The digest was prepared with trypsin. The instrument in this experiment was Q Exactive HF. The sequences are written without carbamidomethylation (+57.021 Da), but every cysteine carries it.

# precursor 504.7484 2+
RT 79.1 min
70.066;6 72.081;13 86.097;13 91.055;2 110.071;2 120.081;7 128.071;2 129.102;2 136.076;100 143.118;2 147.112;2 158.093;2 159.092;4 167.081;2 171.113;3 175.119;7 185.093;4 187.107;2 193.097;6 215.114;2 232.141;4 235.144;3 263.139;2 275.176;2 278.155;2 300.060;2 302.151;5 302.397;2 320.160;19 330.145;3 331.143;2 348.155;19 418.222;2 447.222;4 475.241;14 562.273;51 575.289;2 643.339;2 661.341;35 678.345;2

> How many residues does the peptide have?
Residues: 9.

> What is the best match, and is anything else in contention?
(+27.99)-VGYVSGWGR
Reliability: 0.90

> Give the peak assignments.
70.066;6 [?] 72.081;13 [immonium V] 86.097;13 [?] 91.055;2 [?] 110.071;2 [?] 120.081;7 [?] 128.071;2 [b1] 129.102;2 [?] 136.076;100 [immonium Y] 143.118;2 [?] 147.112;2 [?] 158.093;2 [y1-NH3] 159.092;4 [immonium W] 167.081;2 [b2-H2O] 171.113;3 [?] 175.119;7 [y1] 185.093;4 [b2] 187.107;2 [internal-VS] 193.097;6 [?] 215.114;2 [y2-NH3] 232.141;4 [y2] 235.144;3 [internal-YV-CO] 263.139;2 [internal-YV] 275.176;2 [?] 278.155;2 [?] 300.060;2 [?] 302.151;5 [?] 302.397;2 [?] 320.160;19 [a3] 330.145;3 [b3-H2O] 331.143;2 [internal-SGW] 348.155;19 [b3] 418.222;2 [y3] 447.222;4 [b4] 475.241;14 [y4] 562.273;51 [y5] 575.289;2 [?] 643.339;2 [y6-H2O] 661.341;35 [y6] 678.345;2 [?]

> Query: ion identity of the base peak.
The signal at m/z 136.076 is annotated immonium Y: the immonium ion of tyrosine.

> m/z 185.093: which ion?
The peak at m/z 185.093 belongs to b2, i.e. the first 2 residues (VG), charge 1+.

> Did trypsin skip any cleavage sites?
No site was missed.